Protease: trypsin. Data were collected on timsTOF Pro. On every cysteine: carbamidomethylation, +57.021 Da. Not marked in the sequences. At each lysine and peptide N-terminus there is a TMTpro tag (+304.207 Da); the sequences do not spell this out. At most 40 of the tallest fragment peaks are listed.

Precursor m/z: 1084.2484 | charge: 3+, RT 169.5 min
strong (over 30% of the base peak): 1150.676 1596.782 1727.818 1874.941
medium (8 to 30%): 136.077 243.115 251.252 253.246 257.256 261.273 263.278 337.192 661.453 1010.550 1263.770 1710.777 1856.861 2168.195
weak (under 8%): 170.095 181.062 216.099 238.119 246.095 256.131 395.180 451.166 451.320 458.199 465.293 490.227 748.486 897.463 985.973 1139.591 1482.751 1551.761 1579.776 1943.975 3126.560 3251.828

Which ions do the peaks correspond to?
b(12)+ 1727.818
y(8)+ 1150.676
b(11)+ 1596.782
y(3)+ 661.453
imm(Y) 136.077
b(12)-NH3+ 1710.777
y(9)+ 1263.770
b(13)-H2O+ 1856.861
b(6)+ 1010.550
b(10)+ 1482.751
internal-PAS 256.131
b(7)+ 1139.591
b(11)-NH3+ 1579.776
b(5)+ 897.463
y(4)+ 748.486
internal-SQ 216.099
internal-PASFS 490.227
internal-PAS-H2O 238.119
y(1)+ 451.320
internal-SQQN 458.199

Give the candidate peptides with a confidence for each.
ESVNYLESQQNMFLIPASFSPLK - 99%

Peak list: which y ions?
y1, y3, y4, y8 and y9.

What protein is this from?
Nipsnap homolog 3B (LOC100760938, A0A8C2MY18), residues 225 to 247 (other genes whose proteins hold it: 1).

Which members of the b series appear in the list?
b5, b6, b7, b10, b11 and b12.